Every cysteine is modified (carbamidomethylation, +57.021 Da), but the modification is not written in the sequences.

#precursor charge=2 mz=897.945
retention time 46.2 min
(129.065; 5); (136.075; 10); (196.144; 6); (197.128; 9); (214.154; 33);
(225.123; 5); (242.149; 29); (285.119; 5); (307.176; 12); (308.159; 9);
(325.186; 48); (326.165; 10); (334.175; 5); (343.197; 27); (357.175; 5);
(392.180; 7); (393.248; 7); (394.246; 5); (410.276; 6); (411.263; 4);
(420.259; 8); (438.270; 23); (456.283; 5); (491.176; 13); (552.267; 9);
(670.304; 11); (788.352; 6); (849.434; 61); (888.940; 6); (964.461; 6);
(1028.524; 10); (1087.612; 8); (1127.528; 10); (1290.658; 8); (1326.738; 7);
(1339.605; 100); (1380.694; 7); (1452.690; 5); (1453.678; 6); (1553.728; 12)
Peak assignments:
136.075 → imm. Y
214.154 → a2
225.123 → b2-17
242.149 → b2
325.186 → b3-18
343.197 → b3
438.270 → b4-18
456.283 → b4
491.176 → internal PDYD
552.267 → y4
670.304 → y11^2
849.434 → y7
888.940 → prec-18^2
964.461 → y8
1127.528 → y9
1339.605 → y11
1452.690 → y12
1553.728 → y13
Call: QITIPDYDPSIFEEK (confidence 0.99)
Formula: C82H123N17O28
Calculated monoisotopic mass: 1793.8723 Da
Matched intensity: 72%
Bonds covered: 7 of 14
Protein match: Prolyl endopeptidase (NEZAVI_LOCUS13936, A0A9P0HPH2)
Residues: 466-480
Residues the ladder does not order: Q1-I2, P5-D6, P9-I11, F12-K15

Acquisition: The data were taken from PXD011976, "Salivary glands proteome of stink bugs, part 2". The sample material stems from Nezara viridula. Conditions of this sample: material: salivary glands; sex and stage: mature female; extract: soluble protein extract, trypsin digest. Protease for the digest: trypsin. Which instrument? Q Exactive Plus.